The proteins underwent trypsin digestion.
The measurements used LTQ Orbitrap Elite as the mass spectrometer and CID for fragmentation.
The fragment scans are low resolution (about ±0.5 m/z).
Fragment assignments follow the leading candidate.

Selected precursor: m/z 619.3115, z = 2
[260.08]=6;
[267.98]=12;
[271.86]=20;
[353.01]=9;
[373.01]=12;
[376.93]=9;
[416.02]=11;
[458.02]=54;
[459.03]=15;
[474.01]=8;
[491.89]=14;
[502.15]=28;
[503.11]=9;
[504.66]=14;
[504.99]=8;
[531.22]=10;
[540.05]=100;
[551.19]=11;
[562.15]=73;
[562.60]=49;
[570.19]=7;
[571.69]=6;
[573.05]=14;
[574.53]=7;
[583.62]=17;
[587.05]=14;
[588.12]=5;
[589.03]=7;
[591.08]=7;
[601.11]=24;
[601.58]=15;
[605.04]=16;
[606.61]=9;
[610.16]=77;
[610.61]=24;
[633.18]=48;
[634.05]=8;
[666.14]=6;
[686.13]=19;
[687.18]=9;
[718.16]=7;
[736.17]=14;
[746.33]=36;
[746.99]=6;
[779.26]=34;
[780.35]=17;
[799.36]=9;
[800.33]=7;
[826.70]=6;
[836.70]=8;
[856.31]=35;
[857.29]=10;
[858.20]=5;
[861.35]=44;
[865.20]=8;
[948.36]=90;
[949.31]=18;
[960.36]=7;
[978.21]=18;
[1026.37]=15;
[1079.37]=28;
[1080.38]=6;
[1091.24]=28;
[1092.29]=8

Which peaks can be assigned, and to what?
260.08 y2
271.86 b3-H2O
373.01 y3
376.93 b4
474.01 b5-H2O
491.89 b5
502.15 y4
503.11 y4 iso1
540.05 y9^2
583.62 y10^2
587.05 b6-H2O
605.04 b6
610.16 p-H2O^2
633.18 y5
634.05 y5 iso1
718.16 b7-H2O
736.17 b7
746.33 y6
861.35 y7
865.20 b8
948.36 y8
949.31 y8 iso1
960.36 b9-H2O
978.21 b9
1079.37 y9
1080.38 y9 iso1
1091.24 b10
1092.29 b10 iso1

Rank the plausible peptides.
ASMSDIMELLK
Probability: 99%

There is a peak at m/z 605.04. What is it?
m/z 605.04, ion b6, the first 6 residues (ASMSDI), charge 1+.

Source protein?
Endolytic murein transglycosylase (mltG, A0A7Z0IX33, Rhizobium leguminosarum), residues 146 to 156 (not unique: other genes encoding it, 1).

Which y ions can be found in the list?
y2, y3, y4, y5, y6, y7, y8, y9 and y10.

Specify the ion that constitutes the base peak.
Peak m/z 540.05 -> y9^2: the last 9 residues (MSDIMELLK), charge 2+.